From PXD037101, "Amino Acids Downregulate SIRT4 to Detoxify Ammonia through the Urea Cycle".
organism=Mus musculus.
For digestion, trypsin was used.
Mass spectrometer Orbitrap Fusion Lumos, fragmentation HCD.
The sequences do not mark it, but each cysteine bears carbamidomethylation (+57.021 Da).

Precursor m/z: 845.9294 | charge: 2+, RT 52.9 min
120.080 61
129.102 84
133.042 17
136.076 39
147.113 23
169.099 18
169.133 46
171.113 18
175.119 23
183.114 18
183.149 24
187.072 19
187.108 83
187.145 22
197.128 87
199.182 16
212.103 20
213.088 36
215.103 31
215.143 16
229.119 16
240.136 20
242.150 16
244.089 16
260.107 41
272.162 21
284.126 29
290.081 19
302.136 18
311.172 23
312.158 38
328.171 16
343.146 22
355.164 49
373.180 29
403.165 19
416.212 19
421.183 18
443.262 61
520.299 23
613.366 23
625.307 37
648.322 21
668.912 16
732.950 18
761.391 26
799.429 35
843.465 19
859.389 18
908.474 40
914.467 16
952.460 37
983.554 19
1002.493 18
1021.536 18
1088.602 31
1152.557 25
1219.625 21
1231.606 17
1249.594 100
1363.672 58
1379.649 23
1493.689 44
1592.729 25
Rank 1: PVMPNMIFLGGINCK
Estimated confidence: 50%
Alternative assignments: PVMPNMIFIGGINCK, 50%
The sequence fits with Ile and with Leu.
Annotated peaks (best match):
ion	m/z
y1+	147.113
y3+	421.183
y6+	648.322
y7+	761.391
y8+	908.474
y9+	1021.536
y12+	1363.672
b2+	197.128
b3+	328.171
y1-H2O+	129.102
y11-NH3+	1249.594
y11-NH3++	625.307
a2+	169.133
internal-MPN	343.146
imm F	120.080
imm C(cam)	133.042